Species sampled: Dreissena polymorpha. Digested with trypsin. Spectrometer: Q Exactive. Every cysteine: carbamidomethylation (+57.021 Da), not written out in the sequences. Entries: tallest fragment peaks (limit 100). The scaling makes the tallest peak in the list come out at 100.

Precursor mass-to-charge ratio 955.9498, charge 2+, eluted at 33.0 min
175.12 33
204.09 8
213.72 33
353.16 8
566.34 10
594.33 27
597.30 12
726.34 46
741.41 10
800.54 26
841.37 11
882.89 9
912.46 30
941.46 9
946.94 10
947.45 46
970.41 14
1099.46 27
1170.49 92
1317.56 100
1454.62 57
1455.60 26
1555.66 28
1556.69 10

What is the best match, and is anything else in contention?
1. KLNTHFAEEDEYASTR, confident, 99%

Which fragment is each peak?
1317.56 y11, 1170.49 y10, 1454.62 y12, 726.34 y6, 947.45 parent-NH3^2+, 175.12 y1, 1555.66 y13, 594.33 b5, 1099.46 y9, 970.41 y8, 597.30 y5, 841.37 y7, 946.94 parent-H2O^2+, 741.41 b6, 566.34 a5, 882.89 y15-H2O^2+

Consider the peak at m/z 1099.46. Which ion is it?
That peak, m/z 1099.46, is y9: the last 9 residues (EEDEYASTR), charge 1+.